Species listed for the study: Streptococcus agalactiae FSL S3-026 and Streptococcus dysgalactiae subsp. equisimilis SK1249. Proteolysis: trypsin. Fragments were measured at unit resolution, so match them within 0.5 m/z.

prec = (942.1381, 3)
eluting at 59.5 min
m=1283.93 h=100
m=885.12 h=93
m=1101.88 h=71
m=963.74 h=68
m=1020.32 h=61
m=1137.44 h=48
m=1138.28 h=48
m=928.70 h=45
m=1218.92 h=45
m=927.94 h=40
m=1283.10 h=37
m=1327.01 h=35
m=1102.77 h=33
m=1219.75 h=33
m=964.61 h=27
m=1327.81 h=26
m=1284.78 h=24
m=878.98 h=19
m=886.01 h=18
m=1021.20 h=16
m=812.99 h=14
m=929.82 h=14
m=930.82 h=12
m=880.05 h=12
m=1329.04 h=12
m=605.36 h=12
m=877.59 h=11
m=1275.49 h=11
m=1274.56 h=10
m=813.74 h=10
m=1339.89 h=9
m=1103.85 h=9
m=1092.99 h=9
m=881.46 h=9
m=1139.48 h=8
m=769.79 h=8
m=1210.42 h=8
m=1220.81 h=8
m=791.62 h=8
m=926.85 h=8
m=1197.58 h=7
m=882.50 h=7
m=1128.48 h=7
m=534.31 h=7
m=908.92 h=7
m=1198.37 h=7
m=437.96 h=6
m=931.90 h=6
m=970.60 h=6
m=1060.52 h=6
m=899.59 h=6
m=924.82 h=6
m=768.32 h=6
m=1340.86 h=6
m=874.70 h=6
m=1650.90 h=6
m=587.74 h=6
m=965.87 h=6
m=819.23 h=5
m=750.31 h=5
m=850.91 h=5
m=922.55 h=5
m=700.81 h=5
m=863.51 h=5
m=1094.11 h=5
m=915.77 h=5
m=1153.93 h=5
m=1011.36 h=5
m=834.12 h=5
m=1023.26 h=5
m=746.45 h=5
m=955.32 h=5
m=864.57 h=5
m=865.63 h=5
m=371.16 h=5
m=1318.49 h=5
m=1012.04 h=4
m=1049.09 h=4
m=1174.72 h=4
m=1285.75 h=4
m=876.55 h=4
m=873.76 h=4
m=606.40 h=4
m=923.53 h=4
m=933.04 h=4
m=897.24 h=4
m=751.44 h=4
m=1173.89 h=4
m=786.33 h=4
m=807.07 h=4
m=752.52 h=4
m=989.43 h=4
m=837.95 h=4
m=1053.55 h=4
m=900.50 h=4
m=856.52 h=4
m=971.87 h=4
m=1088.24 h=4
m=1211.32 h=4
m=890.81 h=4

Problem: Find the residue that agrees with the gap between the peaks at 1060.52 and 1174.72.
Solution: The spacing of 114.20 matches asparagine (N), whose residue mass is 114.04.

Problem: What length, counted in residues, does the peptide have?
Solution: 26 residues.

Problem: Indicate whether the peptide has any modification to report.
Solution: No, there is none to report.

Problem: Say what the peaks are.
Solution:
746.45,y7+
989.43,y9+
1060.52,y10+
1174.72,y11+
877.59,y16++
927.94,y17++
963.74,y18++
1020.32,y19++
1101.88,y20++
1137.44,y21++
1218.92,y22++
1327.01,y24++
885.12,y24+++
786.33,b7+
899.59,b8+
970.60,b9+
1650.90,b15+
1339.89,b25++
856.52,y8-H2O+
878.98,y24-H2O+++
371.16,b4-H2O+
534.31,b5-H2O+
605.36,b6-H2O+
768.32,b7-H2O+
881.46,b8-H2O+
1053.55,b10-H2O+
812.99,y15++ or y22+++
1092.99,y20-H2O++ or y20-NH3++
1283.10,y23++ or b24++
606.40,b6-H2O+ isotope
900.50,b8+ isotope

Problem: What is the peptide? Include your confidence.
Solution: TASEYAYLATESHLLNADKINSGDIK [99%]

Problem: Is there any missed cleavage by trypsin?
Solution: It contains 1, located after K19.